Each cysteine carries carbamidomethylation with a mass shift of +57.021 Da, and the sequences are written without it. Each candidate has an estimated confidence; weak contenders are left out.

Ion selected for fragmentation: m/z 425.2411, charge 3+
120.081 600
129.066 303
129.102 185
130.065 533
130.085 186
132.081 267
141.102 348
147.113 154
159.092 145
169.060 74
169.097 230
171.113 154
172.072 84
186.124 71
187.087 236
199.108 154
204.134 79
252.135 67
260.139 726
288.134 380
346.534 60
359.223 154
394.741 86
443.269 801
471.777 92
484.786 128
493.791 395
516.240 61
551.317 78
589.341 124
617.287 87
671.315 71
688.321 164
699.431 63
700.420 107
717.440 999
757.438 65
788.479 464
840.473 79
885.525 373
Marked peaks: y1+ at 147.113, y6+ at 717.440, y6++ at 359.223, y7+ at 788.479, y7++ at 394.741, y8+ at 885.525, y8++ at 443.269, y9++ at 493.791, b2+ at 288.134, y1-H2O+ at 129.102, y1-NH3+ at 130.085, y6-NH3+ at 700.420, y9-H2O++ at 484.786, a2+ at 260.139, PA-CO internal at 141.102, PA internal at 169.097, IG internal at 171.113, TP internal at 199.108, imm(F) at 120.081, imm(W) at 159.092
Peptide call: TWTPAPRIGFK
Probability correct: 0.98
Close rivals: none found
Modifications: none | Elemental formula: C61H92N16O14 | Calculated mass: 1272.6979 Da | Precursor mass error: +2.8 ppm | Explained intensity: 72% | Organism: Homo sapiens | Neutral mass: 1272.701 Da | Termini: one end was not made by the enzyme | Residues the ladder does not order: T1-W2, P6-F10

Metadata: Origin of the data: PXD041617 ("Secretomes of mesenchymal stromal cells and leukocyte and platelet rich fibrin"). Sample from Homo sapiens. Conditions of this sample: material: L-PRF conditioned medium; extract: conditioned medium, 3 kDa ultrafiltration. The protease used was trypsin. Peptides were fragmented with HCD and the spectra were recorded on LTQ Orbitrap Elite.